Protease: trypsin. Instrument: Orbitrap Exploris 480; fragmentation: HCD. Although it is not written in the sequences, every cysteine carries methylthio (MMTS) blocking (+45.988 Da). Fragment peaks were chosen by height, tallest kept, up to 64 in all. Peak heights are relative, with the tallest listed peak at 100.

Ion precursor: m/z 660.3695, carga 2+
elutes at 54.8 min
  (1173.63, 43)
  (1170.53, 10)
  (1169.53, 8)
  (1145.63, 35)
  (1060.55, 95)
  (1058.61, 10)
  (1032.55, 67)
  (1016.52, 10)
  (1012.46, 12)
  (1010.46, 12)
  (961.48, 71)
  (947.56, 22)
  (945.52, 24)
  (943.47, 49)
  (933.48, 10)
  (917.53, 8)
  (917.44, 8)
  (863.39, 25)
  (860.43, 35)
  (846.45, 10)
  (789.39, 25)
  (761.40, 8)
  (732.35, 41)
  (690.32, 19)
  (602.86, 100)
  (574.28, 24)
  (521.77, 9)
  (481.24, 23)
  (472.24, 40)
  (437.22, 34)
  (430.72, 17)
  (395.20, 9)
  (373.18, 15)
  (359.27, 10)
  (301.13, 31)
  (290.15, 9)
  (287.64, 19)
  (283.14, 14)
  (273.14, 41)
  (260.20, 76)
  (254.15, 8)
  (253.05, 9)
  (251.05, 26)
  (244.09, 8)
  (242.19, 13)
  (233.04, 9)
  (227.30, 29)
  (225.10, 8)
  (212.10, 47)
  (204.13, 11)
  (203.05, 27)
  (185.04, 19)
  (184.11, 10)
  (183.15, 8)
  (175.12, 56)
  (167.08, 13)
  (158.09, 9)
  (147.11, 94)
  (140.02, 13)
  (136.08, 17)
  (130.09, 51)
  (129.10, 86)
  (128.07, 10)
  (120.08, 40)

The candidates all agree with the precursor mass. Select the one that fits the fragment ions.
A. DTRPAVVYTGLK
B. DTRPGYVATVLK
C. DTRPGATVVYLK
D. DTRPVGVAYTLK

Candidate B: DTRPGYVATVLK. Matching b and y ions: 7 for A, 15 for B, 7 for C and 7 for D.

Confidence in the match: 0.99
What each peak is:
mz,ion
147.11,y1
260.20,y2
359.27,y3
947.56,y9
602.86,y11^2
373.18,b3
690.32,b6
789.39,b7
395.20,b7^2
860.43,b8
430.72,b8^2
961.48,b9
481.24,b9^2
1060.55,b10
1173.63,b11
129.10,y1-18
130.09,y1-17
242.19,y2-18
943.47,b9-18
472.24,b9-18^2
521.77,b10-18^2
761.40,a7
933.48,a9
1032.55,a10
1145.63,a11
136.08,imm Y